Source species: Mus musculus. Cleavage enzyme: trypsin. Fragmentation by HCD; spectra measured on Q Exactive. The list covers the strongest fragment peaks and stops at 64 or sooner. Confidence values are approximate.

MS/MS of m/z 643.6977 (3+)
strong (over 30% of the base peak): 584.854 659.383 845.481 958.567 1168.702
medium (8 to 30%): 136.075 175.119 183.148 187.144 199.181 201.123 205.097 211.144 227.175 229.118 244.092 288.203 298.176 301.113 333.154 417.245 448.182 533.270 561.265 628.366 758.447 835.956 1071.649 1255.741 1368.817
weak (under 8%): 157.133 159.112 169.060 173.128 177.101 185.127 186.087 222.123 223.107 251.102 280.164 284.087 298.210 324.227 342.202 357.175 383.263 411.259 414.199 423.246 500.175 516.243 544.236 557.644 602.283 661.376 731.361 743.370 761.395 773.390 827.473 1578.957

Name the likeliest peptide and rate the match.
- FGQDIISPLLSVK[+114.0429]ELR (confidence 0.99)

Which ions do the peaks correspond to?
173.128,int IS-CO
175.119,y1
177.101,a2
183.148,int PL-CO
186.087,int GQ
199.181,int II-CO
201.123,int IS
205.097,b2
211.144,int PL
227.175,int II
229.118,int DI
244.092,int QD
280.164,int ISP-H2O
288.203,y2
298.176,int ISP
301.113,int GQD
324.227,int PLL
333.154,b3
342.202,int DII
357.175,int QDI
411.259,int IISP
414.199,int GQDI
417.245,y3
423.246,y6(2+)
448.182,b4
533.270,a5
544.236,b5-NH3
561.265,b5
584.854,y9(2+)
628.366,y10(2+)
659.383,y4
743.370,b7-H2O
758.447,y5
827.473,y6-H2O
845.481,y6
958.567,y7
1071.649,y8
1168.702,y9
1255.741,y10
1368.817,y11

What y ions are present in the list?
y1, y2, y3, y4, y5, y6, y7, y8, y9, y10 and y11.

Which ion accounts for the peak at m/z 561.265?
The ion b5 accounts for m/z 561.265: the first 5 residues (FGQDI), charge 1+.